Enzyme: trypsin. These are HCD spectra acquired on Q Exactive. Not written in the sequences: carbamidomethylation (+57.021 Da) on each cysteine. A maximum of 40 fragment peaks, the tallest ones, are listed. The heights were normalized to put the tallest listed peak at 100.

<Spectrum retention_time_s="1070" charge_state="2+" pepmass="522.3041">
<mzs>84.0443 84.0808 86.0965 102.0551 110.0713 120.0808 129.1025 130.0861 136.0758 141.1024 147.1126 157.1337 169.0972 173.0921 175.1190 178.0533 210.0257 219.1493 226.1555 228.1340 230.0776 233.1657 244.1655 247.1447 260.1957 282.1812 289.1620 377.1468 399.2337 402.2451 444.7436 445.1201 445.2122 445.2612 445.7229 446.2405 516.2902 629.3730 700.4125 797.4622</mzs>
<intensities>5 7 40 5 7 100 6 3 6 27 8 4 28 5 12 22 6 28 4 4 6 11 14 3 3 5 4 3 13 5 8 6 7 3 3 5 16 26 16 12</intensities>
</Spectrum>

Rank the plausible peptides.
* VFPAININR	confident

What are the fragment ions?
86.0965 immonium L/I; 120.0808 immonium F; 141.1024 int(PA-CO); 169.0972 int(PA); 175.1190 y(1); 219.1493 a(2); 228.1340 int(IN); 247.1447 b(2); 282.1812 int(PAI); 289.1620 y(2); 399.2337 y(7)^2; 402.2451 y(3); 516.2902 y(4); 629.3730 y(5); 700.4125 y(6); 797.4622 y(7)

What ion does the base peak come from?
At m/z 120.0808: immonium F, corresponding to the immonium ion of phenylalanine.